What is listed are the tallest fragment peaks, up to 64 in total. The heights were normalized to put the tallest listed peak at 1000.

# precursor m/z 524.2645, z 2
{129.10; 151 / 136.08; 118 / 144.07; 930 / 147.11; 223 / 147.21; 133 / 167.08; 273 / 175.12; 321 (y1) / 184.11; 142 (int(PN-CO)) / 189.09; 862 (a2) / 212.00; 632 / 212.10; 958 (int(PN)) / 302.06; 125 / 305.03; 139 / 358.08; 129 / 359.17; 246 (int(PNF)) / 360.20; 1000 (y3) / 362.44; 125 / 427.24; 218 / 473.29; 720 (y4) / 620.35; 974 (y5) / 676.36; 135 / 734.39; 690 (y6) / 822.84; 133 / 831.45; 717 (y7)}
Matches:
#1 DTPNFIANR 99%
Error: -0.1 ppm | Intensity explained: 66% | Bond coverage: 6 of 8 | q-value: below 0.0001 | Species: Bacillus subtilis

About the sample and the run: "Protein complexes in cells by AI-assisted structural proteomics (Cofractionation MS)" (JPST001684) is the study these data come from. Organism(s): Bacillus subtilis subsp. subtilis str. 168. Conditions of this sample: strain: 168. The proteins were cleaved with trypsin. Spectra from Q Exactive.